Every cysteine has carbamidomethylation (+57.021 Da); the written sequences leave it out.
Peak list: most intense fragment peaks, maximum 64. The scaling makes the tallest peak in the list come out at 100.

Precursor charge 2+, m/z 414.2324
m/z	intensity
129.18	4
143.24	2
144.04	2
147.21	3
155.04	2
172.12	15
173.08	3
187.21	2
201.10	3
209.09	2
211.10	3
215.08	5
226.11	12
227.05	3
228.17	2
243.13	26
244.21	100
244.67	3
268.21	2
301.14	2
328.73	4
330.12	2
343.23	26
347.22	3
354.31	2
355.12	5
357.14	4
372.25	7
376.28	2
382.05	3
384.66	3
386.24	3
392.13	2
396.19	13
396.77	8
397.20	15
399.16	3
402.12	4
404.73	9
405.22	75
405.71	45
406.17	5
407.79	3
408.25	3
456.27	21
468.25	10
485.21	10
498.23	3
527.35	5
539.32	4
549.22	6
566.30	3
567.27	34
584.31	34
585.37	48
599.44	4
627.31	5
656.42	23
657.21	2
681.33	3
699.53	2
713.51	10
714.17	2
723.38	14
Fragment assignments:
y1 +K	147.21
y2 +P	244.21
y3 +V	343.23
y4 +L	456.27
y5 +E	585.37
y6 +A	656.42
y6²⁺	328.73
y7 +G	713.51
b2 +NG	172.12
b3 +A	243.13
b4 +E	372.25
b5 +L	485.21
b6 +V	584.31
b7 +P	681.33
y1-H2O	129.18
b2-NH3	155.04
b3-NH3	226.11
b4-NH3	355.12
b5-NH3	468.25
b6-H2O	566.30
b6-NH3	567.27
a2	144.04
a3	215.08
prec-H2O²⁺	405.22
Sequence: NGAELVPK (0.99)
Modifications: none
Formula: C36H62N10O12
Theoretical neutral mass: 826.4549 Da
Share of listed intensity explained: 70%
Backbone bonds with an ion: 7 of 7
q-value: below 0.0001
Protein: Multifunctional fusion protein (AB1Y20_019795, A0AB34JV15)
Location: 281-288
Stretches of unproven order: none

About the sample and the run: Derived from Prymnesium parvum. Recorded for this sample: strain: 12B1; material: lyophilized cell pellet; extract: tryptic peptides (urea/SDS lysate). Digestion enzyme: trypsin. Fragmentation: CID; instrument: Orbitrap Fusion. Fragment masses are of low resolution, good to about 0.5 m/z.